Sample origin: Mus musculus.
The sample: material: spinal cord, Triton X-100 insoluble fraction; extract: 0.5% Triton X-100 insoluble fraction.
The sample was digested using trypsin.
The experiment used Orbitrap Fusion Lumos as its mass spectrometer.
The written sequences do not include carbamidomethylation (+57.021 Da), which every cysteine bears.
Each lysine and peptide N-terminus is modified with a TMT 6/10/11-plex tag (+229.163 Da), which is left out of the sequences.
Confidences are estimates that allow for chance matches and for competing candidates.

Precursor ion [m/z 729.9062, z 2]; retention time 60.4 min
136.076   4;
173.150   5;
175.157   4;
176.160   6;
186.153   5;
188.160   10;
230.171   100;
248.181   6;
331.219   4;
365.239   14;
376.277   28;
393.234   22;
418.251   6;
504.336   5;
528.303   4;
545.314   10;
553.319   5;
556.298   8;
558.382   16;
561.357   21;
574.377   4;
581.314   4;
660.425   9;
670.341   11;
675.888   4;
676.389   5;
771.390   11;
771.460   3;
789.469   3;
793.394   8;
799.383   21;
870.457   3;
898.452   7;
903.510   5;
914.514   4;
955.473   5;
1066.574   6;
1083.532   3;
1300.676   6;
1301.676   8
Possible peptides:
1. YYNEVGQK (99%)
Molecular formula: C61[13C]8H105N13[15N]2O19; Monoisotopic mass: 1457.7920 Da; Intensity explained: 71%; Backbone bonds with an ion: 7 of 7; Protein: Ferrochelatase, mitochondrial (Fech, P22315); Observed mass: 1457.798 Da
Annotated peaks: 136.076 = imm Y, 230.171 = intact tag, 365.239 = a1, 376.277 = y1, 393.234 = b1, 504.336 = y2, 528.303 = a2, 556.298 = b2, 561.357 = y3, 660.425 = y4, 670.341 = b3, 771.390 = a4, 771.460 = y5-H2O, 789.469 = y5, 799.383 = b4, 870.457 = a5, 898.452 = b5, 903.510 = y6, 955.473 = b6, 1066.574 = y7, 1083.532 = b7